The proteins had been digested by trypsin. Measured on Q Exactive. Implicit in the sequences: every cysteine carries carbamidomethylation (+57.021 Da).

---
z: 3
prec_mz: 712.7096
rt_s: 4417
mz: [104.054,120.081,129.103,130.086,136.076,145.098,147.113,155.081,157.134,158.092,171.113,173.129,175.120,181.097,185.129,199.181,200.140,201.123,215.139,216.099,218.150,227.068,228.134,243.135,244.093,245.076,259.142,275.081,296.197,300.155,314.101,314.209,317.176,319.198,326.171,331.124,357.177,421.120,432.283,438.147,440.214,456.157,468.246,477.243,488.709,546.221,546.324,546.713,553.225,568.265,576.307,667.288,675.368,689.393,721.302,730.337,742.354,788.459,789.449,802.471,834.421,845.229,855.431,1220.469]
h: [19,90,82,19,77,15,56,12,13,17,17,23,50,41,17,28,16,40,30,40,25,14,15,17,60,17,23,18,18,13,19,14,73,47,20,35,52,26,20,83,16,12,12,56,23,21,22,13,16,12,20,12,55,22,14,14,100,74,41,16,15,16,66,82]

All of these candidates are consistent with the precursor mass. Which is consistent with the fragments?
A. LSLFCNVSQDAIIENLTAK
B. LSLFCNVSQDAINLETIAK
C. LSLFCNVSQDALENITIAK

A fits best. The number of matched b and y ions is 10 for A, 7 for B and 7 for C.

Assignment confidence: high, 99%
Fragment matches:
147.113 → y1
218.150 → y2
319.198 → y3
432.283 → y4
546.324 → y5
675.368 → y6
788.459 → y7
201.123 → b2
314.209 → b3
834.421 → b7
129.103 → y1-18
130.086 → y1-17
200.140 → y2-18
296.197 → b3-18
173.129 → a2
300.155 → int. DAI
331.124 → int. SQD
357.177 → int. IEN
120.081 → immonium F